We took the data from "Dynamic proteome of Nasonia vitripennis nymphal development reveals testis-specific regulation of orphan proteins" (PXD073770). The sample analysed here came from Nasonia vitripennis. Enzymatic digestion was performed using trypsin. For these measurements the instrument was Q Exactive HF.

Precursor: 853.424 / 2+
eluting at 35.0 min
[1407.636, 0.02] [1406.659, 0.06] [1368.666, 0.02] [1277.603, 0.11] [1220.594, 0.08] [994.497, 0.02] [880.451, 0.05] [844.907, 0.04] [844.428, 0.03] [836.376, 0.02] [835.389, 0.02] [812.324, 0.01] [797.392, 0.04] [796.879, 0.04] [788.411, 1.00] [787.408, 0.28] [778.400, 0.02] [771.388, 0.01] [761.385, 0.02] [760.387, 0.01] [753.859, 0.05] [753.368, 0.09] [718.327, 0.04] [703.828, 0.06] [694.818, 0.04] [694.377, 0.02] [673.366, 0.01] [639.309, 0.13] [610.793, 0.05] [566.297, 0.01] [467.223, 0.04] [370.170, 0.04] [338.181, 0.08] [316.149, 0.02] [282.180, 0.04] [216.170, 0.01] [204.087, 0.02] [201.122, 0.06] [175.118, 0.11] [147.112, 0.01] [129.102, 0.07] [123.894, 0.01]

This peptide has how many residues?
15 residues long.

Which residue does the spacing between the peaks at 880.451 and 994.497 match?
Subtraction gives 114.046, which matches the residue mass of asparagine (N) (114.043).

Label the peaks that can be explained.
  175.118 y1 +R
  338.181 y2 +Y
  467.223 y3 +E
  566.297 y4 +V
  694.377 y5 +K
  880.451 y7 +GE
  994.497 y8 +N
  1220.594 y10 +PE
  610.793 y10++
  1277.603 y11 +G
  639.309 y11++
  1406.659 y12 +E
  703.828 y12++
  753.368 y13++ +V
  796.879 y14++ +S
  201.122 b2 +IS
  1368.666 b13
  694.818 y12-H2O++
  282.180 b3-H2O
  844.428 parent-H2O++
  844.907 parent-NH3++
  316.149 internal SVE

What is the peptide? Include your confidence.
ISVEGPENGEKVEYR
Conf.: firm, 99%

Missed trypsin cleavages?
The peptide has 1, after K11.

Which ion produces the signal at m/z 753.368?
You are looking at y13++ at m/z 753.368, which corresponds to the last 13 residues (VEGPENGEKVEYR), charge 2+.

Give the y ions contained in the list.
y1, y2, y3, y4, y5, y7, y8, y10, y11, y12, y13 and y14.